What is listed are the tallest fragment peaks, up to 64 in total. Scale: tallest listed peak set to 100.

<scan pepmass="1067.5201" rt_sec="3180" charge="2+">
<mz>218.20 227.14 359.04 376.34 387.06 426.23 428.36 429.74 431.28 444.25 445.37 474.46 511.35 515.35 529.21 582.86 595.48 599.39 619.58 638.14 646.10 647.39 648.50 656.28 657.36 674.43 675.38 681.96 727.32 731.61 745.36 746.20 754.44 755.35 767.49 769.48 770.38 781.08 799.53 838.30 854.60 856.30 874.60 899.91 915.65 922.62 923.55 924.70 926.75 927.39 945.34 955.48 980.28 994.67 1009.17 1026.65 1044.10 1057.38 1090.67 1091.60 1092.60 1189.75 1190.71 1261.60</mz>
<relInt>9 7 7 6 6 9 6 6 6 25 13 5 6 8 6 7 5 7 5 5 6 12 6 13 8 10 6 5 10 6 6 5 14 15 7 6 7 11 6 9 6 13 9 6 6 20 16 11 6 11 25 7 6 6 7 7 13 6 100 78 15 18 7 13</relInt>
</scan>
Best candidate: ASLDDDGAEAVPAPAPAAAPEAK
Estimated confidence: 0.99
Modified residues: none
Theoretical neutral mass: 2133.0226 Da
Source protein: Apolipoprotein A1/A4/E (KEC54_25680, A0AAX3WDI4)
Residues: 2661-2683
Order not shown by the fragments: A1-D4, D5-G7, E9-A10, P12-A13, P14-A15, P16-A18, P20-E21, A22-K23
Peak annotations:
y2	218.20
b4	387.06
y4-H2O	426.23
y4	444.25
y5	515.35
y13++	595.48
b6-H2O	599.39
b7-H2O	656.28
b7	674.43
b8-H2O	727.32
b8	745.36
y8	754.44
b9-H2O	856.30
b9 or y19++	874.60
y10	922.62
b10-H2O	927.39
b10	945.34
y12	1090.67
y12 isotope	1091.60
y13	1189.75
y13 isotope	1190.71

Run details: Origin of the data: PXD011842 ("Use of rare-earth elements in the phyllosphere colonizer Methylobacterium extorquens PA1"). This one is from Methylorubrum extorquens PA1. Sample conditions: strain: PA1; material: bacterial cells; setting: in planta (Arabidopsis thaliana phyllosphere). Proteolysis: trypsin. Instrument: Orbitrap Fusion (fragmentation by HCD). Fragment m/z values are accurate only to about 0.5.